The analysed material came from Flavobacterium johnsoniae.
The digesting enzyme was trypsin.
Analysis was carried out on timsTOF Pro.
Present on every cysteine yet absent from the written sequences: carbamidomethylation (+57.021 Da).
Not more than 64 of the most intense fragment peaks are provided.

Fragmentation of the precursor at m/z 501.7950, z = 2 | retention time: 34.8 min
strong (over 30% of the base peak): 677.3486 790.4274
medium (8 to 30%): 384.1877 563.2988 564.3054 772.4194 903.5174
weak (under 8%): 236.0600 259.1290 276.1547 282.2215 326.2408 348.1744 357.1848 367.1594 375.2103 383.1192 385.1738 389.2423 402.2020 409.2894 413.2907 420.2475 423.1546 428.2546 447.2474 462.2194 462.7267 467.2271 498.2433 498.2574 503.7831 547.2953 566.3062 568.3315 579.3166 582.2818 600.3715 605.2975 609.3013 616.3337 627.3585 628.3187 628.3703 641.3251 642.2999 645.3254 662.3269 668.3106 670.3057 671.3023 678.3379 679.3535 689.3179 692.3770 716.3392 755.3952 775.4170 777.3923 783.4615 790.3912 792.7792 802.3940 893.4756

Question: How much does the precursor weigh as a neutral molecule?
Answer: Result 1001.575 Da; calc: (m/z − 1.00728) × 2.

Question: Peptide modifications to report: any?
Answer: None to report.

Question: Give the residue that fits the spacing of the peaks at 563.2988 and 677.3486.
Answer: For a gap of 114.0498, the match is asparagine (N), with residue mass 114.0429.

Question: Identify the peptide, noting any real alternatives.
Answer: VLLNSSIEK
Match confidence: 0.99
Could also be: n/a

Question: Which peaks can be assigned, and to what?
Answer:
790.4274 y_7
677.3486 y_6
903.5174 y_8
563.2988 y_5
772.4194 y_7-H2O
389.2423 y_3
276.1547 y_2
326.2408 b_3
259.1290 y_2-NH3

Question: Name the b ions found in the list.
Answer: b3.

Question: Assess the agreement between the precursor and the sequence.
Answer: The calculated m/z comes out at 501.7951, for an error of -0.3 ppm.

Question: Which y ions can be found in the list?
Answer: y2, y3, y5, y6, y7 and y8.

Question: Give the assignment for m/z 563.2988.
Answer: m/z 563.2988 is identified as y_5, representing the last 5 residues (SSIEK), charge 1+.